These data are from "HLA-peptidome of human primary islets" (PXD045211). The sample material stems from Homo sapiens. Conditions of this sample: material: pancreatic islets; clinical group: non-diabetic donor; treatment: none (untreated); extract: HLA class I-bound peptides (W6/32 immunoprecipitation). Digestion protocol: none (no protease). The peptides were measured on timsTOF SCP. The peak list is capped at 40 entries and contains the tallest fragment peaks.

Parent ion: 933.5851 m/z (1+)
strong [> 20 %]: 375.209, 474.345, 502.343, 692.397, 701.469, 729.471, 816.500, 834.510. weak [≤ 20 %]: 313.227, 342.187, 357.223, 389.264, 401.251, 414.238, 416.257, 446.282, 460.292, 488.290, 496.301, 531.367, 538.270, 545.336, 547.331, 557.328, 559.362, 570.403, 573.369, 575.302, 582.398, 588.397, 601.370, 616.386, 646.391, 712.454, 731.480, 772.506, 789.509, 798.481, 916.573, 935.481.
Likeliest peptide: KIFLGGLSV
Probability: 99%
Error: +8.9 ppm; Share of listed intensity explained: 69%; From protein: Mucin-6 (MUC6, Q6W4X9); Location: 929-937; Species: Homo sapiens
Matched peaks: 357.223 (y4-H2O), 375.209 (internal FLGG), 389.264 (b3), 414.238 (y5-H2O), 474.345 (a4), 502.343 (b4), 531.367 (a5), 545.336 (y6), 559.362 (b5), 588.397 (a6), 616.386 (b6), 692.397 (y7), 701.469 (a7), 712.454 (b7-NH3), 729.471 (b7), 798.481 (b8-H2O), 816.500 (b8), 916.573 (prec-NH3)